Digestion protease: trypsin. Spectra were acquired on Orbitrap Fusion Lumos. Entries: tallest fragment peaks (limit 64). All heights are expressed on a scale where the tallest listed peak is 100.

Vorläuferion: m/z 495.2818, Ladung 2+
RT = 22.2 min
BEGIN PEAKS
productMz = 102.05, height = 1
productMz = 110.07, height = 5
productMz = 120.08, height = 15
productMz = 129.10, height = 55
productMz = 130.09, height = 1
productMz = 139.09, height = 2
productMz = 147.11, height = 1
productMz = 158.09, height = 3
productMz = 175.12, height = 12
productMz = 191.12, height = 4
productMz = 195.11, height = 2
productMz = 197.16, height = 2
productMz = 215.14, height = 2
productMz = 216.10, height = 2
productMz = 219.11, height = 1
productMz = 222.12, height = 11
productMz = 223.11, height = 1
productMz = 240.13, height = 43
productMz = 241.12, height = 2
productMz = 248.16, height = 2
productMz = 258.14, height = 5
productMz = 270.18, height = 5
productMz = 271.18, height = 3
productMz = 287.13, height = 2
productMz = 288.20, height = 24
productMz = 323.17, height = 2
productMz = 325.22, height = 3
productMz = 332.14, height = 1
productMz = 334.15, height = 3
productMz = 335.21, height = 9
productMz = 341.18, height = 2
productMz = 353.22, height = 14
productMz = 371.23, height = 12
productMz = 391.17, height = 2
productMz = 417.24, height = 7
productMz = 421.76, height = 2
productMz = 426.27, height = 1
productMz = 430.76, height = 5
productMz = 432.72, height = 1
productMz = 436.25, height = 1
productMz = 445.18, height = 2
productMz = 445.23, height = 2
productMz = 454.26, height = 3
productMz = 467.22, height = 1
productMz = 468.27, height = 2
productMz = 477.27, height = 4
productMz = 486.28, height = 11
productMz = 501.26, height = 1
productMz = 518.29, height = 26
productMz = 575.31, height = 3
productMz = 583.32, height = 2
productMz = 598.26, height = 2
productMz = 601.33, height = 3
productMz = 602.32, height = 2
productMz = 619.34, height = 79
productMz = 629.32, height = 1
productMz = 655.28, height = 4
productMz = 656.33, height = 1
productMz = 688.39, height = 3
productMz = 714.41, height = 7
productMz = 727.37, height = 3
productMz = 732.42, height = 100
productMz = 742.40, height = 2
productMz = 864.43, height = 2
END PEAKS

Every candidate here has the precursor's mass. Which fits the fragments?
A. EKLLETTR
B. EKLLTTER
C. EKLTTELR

The answer is C.

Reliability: 99%
What each peak is: 102.05 = a1; 158.09 = y1-NH3; 175.12 = y1; 215.14 = internal LT; 240.13 = b2-H2O; 241.12 = b2-NH3; 258.14 = b2; 271.18 = y2-NH3; 288.20 = y2; 332.14 = internal TTE; 353.22 = b3-H2O; 371.23 = b3; 417.24 = y3; 421.76 = y7-H2O++; 430.76 = y7++; 445.23 = internal LTTE; 454.26 = b4-H2O; 486.28 = parent-H2O++; 501.26 = y4-NH3; 518.29 = y4; 601.33 = y5-H2O; 602.32 = y5-NH3; 619.34 = y5; 714.41 = y6-H2O; 732.42 = y6